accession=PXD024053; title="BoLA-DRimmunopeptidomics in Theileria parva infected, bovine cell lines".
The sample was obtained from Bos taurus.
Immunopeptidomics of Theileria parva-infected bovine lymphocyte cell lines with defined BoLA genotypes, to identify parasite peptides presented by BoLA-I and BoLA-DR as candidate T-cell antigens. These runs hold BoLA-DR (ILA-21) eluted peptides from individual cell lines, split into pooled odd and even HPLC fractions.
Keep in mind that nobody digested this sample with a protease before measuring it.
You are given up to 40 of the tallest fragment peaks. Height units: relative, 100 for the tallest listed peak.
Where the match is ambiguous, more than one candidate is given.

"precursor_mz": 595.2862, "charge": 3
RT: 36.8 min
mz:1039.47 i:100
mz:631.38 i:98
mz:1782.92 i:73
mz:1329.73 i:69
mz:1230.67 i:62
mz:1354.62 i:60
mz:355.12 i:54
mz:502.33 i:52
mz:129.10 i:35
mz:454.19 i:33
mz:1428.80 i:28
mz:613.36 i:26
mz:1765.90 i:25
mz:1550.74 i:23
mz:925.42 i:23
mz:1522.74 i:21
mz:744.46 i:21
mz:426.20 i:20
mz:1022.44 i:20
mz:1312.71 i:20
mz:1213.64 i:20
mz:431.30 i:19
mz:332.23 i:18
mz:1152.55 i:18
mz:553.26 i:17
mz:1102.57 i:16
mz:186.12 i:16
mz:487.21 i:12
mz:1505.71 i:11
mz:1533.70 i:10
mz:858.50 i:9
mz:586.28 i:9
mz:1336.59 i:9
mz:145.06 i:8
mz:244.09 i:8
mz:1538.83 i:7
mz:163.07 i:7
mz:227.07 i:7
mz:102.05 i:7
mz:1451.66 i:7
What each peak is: 1354.62 b11+, 1550.74 b13+, 1522.74 a13+, 1533.70 b13-NH3+, 1336.59 b11-H2O+, 145.06 y2-H2O+, 163.07 y2+, 102.05 imm. E, 1451.66 b12+
Rank 1: AERKFYEQMNGPVAGS (90%)
Calculated mass: 1782.8359 Da | Error: +0.5 ppm | Protein match: Elongation factor 1-delta (EEF1D, A5D989) | Location: 21-36 | Neutral mass: 1782.837 Da | Order not fixed by the main ion series: A1-G11, G15-S16